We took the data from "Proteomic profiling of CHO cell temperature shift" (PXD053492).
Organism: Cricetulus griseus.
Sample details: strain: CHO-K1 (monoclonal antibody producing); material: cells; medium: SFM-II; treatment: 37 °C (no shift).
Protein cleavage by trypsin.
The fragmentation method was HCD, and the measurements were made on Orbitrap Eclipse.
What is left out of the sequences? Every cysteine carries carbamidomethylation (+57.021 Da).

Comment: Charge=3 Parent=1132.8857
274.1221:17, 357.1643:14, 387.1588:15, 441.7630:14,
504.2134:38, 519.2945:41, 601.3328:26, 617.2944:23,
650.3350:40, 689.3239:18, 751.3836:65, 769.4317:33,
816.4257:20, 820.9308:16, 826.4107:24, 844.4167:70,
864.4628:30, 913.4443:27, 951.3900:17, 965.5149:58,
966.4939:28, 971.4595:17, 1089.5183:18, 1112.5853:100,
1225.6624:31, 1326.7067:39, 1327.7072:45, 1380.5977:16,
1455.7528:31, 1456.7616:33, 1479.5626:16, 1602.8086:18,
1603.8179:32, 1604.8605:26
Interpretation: CLTEIAGVSVSQYEEQFETLFTLTMMQLK
Certainty: secure
PTMs: only the fixed ones
Monoisotopic mass: 3395.6339 Da
Explained intensity: 76%
Bond coverage: 14 of 28
Neutral mass: 3395.635 Da
Stretches of unproven order: C1-L2, T3-E4, A6-V8, S9-Q16, M26-K29
Ion assignments: {"274.1221": "b2", "357.1643": "b3-H2O", "504.2134": "b4", "519.2945": "y4", "617.2944": "b5", "650.3350": "y5", "751.3836": "y6", "816.4257": "a8", "826.4107": "b8-H2O", "844.4167": "b8", "864.4628": "y7", "913.4443": "b9-H2O", "965.5149": "y8", "1112.5853": "y9", "1225.6624": "y10", "1326.7067": "y11", "1327.7072": "y11 13C", "1455.7528": "y12", "1456.7616": "y12 13C", "1602.8086": "y13", "1603.8179": "y13 13C"}